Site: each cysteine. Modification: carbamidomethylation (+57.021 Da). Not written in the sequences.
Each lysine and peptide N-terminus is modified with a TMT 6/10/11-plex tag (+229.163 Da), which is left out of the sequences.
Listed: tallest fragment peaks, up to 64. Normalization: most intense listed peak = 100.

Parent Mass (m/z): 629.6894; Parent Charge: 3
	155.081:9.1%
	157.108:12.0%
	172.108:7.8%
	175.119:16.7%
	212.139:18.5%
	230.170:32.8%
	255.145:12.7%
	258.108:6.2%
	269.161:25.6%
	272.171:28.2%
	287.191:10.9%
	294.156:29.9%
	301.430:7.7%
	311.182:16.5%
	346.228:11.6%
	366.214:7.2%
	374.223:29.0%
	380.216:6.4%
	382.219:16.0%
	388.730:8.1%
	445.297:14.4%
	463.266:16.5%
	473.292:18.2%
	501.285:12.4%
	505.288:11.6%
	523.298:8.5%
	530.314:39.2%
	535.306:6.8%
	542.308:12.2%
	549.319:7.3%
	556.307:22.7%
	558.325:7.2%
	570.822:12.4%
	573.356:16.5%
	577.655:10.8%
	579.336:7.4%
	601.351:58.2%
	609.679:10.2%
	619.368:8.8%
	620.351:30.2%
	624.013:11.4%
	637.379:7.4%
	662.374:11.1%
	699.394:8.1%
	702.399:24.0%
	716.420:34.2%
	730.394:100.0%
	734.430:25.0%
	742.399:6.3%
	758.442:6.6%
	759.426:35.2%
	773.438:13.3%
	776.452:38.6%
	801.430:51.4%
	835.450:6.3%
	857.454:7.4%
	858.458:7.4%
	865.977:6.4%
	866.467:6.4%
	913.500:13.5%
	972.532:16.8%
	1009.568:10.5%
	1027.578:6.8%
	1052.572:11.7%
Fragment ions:
* 730.394 = b(6)
* 601.351 = b(5)
* 801.430 = b(7)
* 530.314 = b(4)
* 776.452 = y(7)
* 759.426 = y(7)-NH3
* 230.170 = intact tag
* 374.223 = b(2)
* 272.171 = y(2)
* 702.399 = a(6)
* 556.307 = b(10)(2+)
* 473.292 = b(3)
* 175.119 = y(1)
* 311.182 = int. PGR
* 573.356 = a(5)
* 382.219 = int. APGR
* 445.297 = a(3)
* 773.438 = a(7)
* 255.145 = y(2)-NH3
* 570.822 = y(11)-NH3(2+)
* 157.108 = y(1)-H2O
* 346.228 = a(2)
* 505.288 = int. PGRPP
* 624.013 = prec-NH3(3+)
* 662.374 = y(6)-NH3
* 287.191 = b(1)
* 155.081 = int. PG
* 388.730 = y(7)(2+)
* 579.336 = y(11)(2+)
* 535.306 = y(10)-NH3(2+)
* 380.216 = y(7)-NH3(2+)
* 258.108 = int. GAE
Possible peptides:
* GSVGAEAPGRPPGPRPR, probability 99%
Modified residues: only the fixed ones
Calculated monoisotopic mass: 1886.0438 Da
Mass error: +1.4 ppm
Share of listed intensity explained: 64%
Bond coverage: 10 of 16
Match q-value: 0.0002
Protein match: MKIAA1232 protein (Dlg3, Q80TH1)
Location: 54-70
Observed mass: 1886.046 Da
Residues whose order the peaks leave open: P8-R10, P11-R15

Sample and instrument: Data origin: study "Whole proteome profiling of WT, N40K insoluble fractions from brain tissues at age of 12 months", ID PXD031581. Sample from Mus musculus. Enzyme: trypsin. Spectra from Q Exactive HF, fragmentation method HCD.